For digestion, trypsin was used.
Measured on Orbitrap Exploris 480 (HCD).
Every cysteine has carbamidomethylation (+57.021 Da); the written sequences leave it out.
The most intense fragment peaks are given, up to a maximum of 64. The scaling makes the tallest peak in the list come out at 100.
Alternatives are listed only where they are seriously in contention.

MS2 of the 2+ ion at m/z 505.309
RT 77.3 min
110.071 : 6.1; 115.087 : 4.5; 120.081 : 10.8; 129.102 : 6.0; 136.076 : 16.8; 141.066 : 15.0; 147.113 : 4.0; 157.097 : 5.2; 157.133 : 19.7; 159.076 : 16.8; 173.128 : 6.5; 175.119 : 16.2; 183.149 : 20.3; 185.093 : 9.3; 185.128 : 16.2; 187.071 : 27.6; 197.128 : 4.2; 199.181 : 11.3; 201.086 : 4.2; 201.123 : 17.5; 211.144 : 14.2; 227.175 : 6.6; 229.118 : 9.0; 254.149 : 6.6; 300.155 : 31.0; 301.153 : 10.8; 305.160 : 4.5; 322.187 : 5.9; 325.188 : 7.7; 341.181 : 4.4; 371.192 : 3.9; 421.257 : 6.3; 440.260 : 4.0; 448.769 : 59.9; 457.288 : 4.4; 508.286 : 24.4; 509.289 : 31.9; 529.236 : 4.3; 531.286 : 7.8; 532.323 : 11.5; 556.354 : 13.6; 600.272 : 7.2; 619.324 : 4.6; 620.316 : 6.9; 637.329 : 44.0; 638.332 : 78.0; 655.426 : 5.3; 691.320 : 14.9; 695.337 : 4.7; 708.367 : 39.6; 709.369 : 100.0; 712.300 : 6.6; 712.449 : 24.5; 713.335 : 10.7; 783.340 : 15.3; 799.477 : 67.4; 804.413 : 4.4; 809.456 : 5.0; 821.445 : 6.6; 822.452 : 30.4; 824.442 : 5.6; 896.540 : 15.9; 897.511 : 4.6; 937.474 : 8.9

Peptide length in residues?
It contains 10 residues.

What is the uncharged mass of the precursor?
1008.603 Da, from (m/z − 1.00728) × 2.

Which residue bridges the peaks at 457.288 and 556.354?
The residue mass of valine (V) is 99.068, which matches the gap of 99.066.

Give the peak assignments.
y1-H2O = 129.10, y1 = 147.11, a2 = 183.15, b2 = 211.14, int PSGV = 341.18, y4-NH3 = 440.26, y9++ = 448.77, y4 = 457.29, y5 = 556.35, y6 = 655.43, y7 = 712.45, y8 = 799.48, y9 = 896.54

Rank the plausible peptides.
LPSGVVRPGK
Estimated probability: 99%
Lower-ranked matches: -

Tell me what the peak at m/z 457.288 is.
mz=457.288; ion=y4; description=the last 4 residues (RPGK), charge 1+